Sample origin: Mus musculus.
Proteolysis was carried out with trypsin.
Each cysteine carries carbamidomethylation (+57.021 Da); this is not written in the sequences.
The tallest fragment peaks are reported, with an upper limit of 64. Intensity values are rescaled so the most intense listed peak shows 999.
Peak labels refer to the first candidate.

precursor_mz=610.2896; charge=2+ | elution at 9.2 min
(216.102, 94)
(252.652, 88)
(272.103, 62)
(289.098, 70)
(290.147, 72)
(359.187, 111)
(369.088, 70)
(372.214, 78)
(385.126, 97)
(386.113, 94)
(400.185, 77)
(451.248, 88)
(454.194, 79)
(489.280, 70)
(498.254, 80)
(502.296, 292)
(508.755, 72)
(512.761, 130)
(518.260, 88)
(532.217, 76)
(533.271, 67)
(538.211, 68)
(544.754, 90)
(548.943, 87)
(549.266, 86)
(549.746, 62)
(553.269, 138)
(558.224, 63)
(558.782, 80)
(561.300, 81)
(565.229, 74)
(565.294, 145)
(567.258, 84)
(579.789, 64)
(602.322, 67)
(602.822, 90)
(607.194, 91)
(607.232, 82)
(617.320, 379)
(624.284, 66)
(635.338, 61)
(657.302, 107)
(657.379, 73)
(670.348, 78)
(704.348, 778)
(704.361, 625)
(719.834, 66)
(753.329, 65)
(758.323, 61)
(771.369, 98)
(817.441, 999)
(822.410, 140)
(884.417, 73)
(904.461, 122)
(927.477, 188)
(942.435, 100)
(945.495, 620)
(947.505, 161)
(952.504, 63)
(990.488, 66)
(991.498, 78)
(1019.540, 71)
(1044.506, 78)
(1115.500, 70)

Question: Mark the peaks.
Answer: int(CQ) at 289.098; y2 at 290.147; b3-H2O at 385.126; b3-NH3 at 386.113; y4 at 502.296; y9-NH3++ at 544.754; y9++ at 553.269; y5 at 617.320; y6 at 704.361; y7 at 817.441; y8-H2O at 927.477; y8 at 945.495

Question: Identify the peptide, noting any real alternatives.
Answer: NCQLSDVLDR (prob. 99%)

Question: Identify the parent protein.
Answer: Lysozyme-like protein 4 (Lyzl4, Q9D925), residues 129 to 138.